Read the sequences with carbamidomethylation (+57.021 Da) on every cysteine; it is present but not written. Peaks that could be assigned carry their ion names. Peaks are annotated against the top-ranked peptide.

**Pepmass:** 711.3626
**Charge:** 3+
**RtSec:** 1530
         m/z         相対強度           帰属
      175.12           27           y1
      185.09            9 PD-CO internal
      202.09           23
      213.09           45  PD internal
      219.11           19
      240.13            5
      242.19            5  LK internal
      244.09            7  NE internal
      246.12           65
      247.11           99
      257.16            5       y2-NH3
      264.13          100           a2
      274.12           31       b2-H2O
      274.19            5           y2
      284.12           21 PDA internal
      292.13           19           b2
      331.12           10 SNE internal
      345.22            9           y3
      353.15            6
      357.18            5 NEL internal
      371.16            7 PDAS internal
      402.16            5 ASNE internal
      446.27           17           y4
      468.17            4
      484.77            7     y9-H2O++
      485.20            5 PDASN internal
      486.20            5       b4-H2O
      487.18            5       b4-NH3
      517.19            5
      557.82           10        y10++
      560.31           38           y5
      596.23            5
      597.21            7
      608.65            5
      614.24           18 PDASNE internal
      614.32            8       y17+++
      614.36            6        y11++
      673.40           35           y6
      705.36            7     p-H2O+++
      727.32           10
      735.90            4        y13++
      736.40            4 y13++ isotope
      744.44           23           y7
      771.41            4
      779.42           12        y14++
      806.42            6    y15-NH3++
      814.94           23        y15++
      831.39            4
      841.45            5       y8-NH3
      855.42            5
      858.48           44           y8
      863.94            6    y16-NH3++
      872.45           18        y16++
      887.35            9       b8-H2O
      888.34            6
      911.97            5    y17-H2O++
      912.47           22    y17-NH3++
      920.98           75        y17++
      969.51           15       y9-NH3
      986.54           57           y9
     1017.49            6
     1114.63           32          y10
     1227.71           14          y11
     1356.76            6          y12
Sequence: QYPDASNELKQNALNTAVR
Confidence: very strong
Molecular formula: C90H146N28O32 | Monoisotopic mass: 2131.0658 Da | Precursor mass error: +0.1 ppm | Bonds covered: 17 of 18 | Taxon: Aliivibrio salmonicida | Residues the ladder does not order: Q1-Y2

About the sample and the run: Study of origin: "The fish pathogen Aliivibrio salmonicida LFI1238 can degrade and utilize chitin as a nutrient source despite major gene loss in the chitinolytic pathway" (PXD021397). Taxon: Aliivibrio salmonicida LFI1238. Peptides were produced with trypsin as the protease. Mass spectrometer: Q Exactive. Fragmentation method: HCD.